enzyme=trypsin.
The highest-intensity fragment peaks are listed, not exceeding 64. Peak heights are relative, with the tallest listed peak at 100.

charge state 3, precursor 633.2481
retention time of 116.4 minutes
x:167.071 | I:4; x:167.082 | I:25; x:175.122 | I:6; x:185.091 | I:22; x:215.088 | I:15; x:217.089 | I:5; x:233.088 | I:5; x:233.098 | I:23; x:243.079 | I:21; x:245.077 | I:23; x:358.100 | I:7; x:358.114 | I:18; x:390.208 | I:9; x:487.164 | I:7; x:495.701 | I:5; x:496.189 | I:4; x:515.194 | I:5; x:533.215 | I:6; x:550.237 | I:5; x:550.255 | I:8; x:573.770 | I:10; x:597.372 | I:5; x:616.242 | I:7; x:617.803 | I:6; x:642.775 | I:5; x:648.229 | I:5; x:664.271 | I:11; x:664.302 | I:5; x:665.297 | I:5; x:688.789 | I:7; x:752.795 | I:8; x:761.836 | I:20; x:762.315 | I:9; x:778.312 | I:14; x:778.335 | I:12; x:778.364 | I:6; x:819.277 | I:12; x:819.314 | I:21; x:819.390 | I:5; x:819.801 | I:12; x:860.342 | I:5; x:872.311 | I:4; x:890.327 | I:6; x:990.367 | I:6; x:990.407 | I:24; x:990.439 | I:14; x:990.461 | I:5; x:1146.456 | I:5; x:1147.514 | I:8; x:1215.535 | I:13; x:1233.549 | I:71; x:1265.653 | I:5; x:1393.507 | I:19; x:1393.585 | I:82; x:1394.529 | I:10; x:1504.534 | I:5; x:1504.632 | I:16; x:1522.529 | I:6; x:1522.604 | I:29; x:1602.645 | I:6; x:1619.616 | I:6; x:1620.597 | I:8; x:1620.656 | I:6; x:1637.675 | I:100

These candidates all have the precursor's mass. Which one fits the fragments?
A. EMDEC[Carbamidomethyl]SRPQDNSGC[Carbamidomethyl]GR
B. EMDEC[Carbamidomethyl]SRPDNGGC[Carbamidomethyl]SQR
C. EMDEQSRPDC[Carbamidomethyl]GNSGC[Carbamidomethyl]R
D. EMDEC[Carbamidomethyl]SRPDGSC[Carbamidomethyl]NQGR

Option B: EMDEC[Carbamidomethyl]SRPDNGGC[Carbamidomethyl]SQR.

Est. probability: 0.99
Peak labels: 175.122: y1 | 233.098: a2 | 243.079: b2-18 | 245.077: int DE | 358.100: b3-18 | 390.208: y3 | 487.164: b4-18 | 495.701: y9^2 | 533.215: y4-17 | 550.237: y4 | 573.770: y10^2 | 664.271: y6 | 688.789: y12-17^2 | 752.795: y13-18^2 | 761.836: y13^2 | 778.335: y7 | 819.314: y14^2 | 890.327: b7-18 | 990.407: y9 | 1215.535: y11-18 | 1233.549: y11 | 1393.585: y12 | 1504.632: y13-18 | 1522.604: y13 | 1619.616: y14-18 | 1620.597: y14-17 | 1637.675: y14